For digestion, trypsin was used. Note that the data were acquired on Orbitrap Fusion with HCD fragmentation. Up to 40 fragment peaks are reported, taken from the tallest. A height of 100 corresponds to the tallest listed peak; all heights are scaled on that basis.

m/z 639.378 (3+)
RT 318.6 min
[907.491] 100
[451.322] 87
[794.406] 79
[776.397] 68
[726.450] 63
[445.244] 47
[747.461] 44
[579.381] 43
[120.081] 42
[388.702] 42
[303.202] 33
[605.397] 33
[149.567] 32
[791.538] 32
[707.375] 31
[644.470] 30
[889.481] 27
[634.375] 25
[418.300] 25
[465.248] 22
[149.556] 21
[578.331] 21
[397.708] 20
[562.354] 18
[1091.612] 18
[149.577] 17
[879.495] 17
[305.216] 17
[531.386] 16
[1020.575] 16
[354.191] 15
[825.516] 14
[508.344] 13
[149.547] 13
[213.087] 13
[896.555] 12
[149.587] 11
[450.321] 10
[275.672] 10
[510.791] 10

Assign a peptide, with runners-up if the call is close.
{"(tmtpro)-C(cam)IESLIAVFQK(tmtpro)": 0.99}

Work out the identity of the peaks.
Imm-F 120.081; whole tag 305.216; y1 451.322; b1 465.248; y2-NH3 562.354; b2 578.331; y2 579.381; b3 707.375; y3 726.450; b4-H2O 776.397; b4 794.406; y4 825.516; a5 879.495; b5-H2O 889.481; y5 896.555; b5 907.491; b6 1020.575; b7 1091.612